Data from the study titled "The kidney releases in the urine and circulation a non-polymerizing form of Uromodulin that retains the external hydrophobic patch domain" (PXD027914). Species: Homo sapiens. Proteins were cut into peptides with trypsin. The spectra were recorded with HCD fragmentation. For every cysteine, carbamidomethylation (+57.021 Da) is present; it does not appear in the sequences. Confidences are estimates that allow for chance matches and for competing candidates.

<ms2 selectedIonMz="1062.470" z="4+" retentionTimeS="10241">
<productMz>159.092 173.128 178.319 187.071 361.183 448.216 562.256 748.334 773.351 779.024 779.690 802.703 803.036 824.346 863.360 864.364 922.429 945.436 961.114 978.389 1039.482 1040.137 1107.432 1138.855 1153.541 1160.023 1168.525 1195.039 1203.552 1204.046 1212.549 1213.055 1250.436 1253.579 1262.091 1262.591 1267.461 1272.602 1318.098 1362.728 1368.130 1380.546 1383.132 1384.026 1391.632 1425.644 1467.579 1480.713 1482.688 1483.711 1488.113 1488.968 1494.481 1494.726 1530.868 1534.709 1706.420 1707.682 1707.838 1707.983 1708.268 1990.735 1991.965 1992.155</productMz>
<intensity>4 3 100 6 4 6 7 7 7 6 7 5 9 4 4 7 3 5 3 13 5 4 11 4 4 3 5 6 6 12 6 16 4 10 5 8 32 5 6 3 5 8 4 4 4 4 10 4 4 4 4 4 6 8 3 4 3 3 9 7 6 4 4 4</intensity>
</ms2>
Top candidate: Q(+0.98)N(+0.98)GEAVKTHTNISESHPNATFSAVGEASICEDDWNSGER
Assignment confidence: 30%
Alternative assignments: QN(+0.98)GEAVKTHTNISESHPN(+0.98)ATFSAVGEASICEDDWNSGER - 20%; QN(+0.98)GEAVKTHTN(+0.98)ISESHPNATFSAVGEASICEDDWNSGER - 20%; Q(+0.98)NGEAVKTHTNISESHPN(+0.98)ATFSAVGEASICEDDWNSGER - 5%
The peaks do not settle the modification site.
Measured neutral mass: 4245.851 Da
What each peak is (best match): 159.09 imm W; 361.18 y3; 448.22 y4; 562.26 y5; 748.33 y6; 863.36 y7; 978.39 y8; 1107.43 y9; 1168.53 b22-NH3++; 1203.55 b23-H2O++; 1204.05 b23-NH3++; 1212.55 b23++; 1213.06 b23++ isotope; 1250.44 y10-NH3; 1253.58 b24-NH3++; 1262.09 b24++; 1262.59 b24++ isotope; 1267.46 y10; 1380.55 y11; 1425.64 b28-NH3++; 1467.58 y12